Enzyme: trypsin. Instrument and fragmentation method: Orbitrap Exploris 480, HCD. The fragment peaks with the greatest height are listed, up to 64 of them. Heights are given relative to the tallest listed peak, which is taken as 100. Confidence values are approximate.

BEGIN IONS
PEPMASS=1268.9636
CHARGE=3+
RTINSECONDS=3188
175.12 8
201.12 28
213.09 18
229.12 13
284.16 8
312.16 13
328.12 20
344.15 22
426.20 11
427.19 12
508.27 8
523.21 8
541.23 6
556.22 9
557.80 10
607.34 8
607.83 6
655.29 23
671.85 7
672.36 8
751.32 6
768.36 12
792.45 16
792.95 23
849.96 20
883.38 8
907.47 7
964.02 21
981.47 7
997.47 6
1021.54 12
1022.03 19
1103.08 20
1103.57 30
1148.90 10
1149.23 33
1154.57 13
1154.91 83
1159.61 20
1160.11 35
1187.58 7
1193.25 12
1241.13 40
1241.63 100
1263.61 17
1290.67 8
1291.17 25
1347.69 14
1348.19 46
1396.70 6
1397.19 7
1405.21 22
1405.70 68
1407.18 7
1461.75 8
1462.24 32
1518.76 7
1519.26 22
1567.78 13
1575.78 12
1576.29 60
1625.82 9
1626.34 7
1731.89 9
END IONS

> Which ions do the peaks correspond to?
175.12 y1 +R, 508.27 y8^2+, 557.80 y9^2+ +V, 607.34 y10^2+ +V, 671.85 y11^2+ +E, 792.45 y13^2+ +LK, 849.96 y14^2+ +D, 907.47 y15^2+ +D, 964.02 y16^2+ +I, 1021.54 y17^2+ +D, 1103.08 y18^2+ +Y, 1159.61 y19^2+ +L, 1241.13 y20^2+ +Y, 1290.67 y21^2+ +V, 1347.69 y22^2+ +N, 1405.21 y23^2+ +D, 1461.75 y24^2+ +L, 1518.76 y25^2+ +N, 1575.78 y26^2+ +N, 1154.57 y29^3+ +PDV, 229.12 b2 +DI, 344.15 b3 +D, 556.22 b5 +PD, 655.29 b6 +V, 883.38 b8 +NN, 1396.70 y23-NH3^2+, 751.32 b7-H2O, 201.12 a2, 312.16 int PDV, 328.12 int DPD, 426.20 int PDVN, 792.95 y13^2+ M+1, 1160.11 y19^2+ M+1, 1241.63 y20^2+ M+1, 1291.17 y21^2+ M+1, 1405.70 y23^2+ M+1, 1519.26 y25^2+ M+1

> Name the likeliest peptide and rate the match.
DIDPDVNNLDNVYLYDIDDLKEVVEENLAQRR, 0.99